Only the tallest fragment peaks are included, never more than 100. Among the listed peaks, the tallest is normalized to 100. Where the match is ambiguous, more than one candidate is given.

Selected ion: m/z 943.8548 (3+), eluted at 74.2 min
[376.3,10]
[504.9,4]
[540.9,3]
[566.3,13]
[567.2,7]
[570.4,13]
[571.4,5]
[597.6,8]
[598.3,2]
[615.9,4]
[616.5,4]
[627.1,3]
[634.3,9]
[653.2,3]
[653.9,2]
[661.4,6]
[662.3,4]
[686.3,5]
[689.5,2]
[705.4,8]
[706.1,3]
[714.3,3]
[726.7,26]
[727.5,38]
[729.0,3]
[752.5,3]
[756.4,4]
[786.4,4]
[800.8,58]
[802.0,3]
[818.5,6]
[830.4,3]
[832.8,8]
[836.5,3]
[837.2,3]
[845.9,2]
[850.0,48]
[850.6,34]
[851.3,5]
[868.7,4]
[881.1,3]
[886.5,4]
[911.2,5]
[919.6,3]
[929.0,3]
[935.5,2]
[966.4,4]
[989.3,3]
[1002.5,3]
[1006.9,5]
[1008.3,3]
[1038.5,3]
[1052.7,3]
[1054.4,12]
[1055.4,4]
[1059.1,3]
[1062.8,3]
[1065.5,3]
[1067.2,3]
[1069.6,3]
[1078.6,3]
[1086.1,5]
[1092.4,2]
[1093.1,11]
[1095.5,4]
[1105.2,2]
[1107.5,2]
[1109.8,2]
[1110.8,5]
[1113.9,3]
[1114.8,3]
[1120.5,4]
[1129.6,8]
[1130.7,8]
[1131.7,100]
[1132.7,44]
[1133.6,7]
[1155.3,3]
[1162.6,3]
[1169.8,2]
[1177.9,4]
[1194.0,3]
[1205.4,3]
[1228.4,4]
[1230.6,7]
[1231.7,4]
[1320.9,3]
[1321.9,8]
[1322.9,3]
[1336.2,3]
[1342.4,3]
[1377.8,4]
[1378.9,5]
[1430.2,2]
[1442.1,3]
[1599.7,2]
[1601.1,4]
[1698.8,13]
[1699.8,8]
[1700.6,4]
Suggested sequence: [+229.1629]-VQIPGLENLQMFVPDTLAEEK[+229.1629]
Confidence in the match: 99%
Modifications: a TMT 6/10/11-plex tag on the N-terminus and a TMT 6/10/11-plex tag on K21; Calculated monoisotopic mass: 2828.5400 Da; Explained intensity: 55%; Bonds covered: 10 of 20; Organism: Homo sapiens; Stretches of unproven order: V1-I3, P4-Q10, P14-D15
Peak labels:
m/z 376.3: y1
m/z 566.3: y8 2+
m/z 570.4: b3
m/z 571.4: b3 13C
m/z 634.3: y3
m/z 661.4: b10 2+
m/z 689.5: y10 2+
m/z 705.4: y4
m/z 726.7: b11 2+
m/z 800.8: b12 2+
m/z 818.5: y5
m/z 850.0: b13 2+
m/z 919.6: y6
m/z 1054.4: b17-H2O 2+
m/z 1130.7: y18 2+
m/z 1131.7: y8
m/z 1132.7: y8 13C
m/z 1230.6: y9
m/z 1231.7: y9 13C
m/z 1321.9: b10
m/z 1322.9: b10 13C
m/z 1377.8: y10
m/z 1698.8: b13
m/z 1699.8: b13 13C

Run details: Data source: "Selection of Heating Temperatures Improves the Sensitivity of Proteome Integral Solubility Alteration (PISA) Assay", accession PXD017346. Species sampled: Homo sapiens. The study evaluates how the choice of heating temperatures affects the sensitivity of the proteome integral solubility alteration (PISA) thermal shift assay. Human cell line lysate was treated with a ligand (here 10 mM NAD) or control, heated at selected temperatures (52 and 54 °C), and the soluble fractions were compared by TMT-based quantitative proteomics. Sample details: material: cell line lysate. Proteolysis: trypsin. Data were collected with CID fragmentation on Orbitrap Fusion. Fragment tolerance: 0.5 m/z.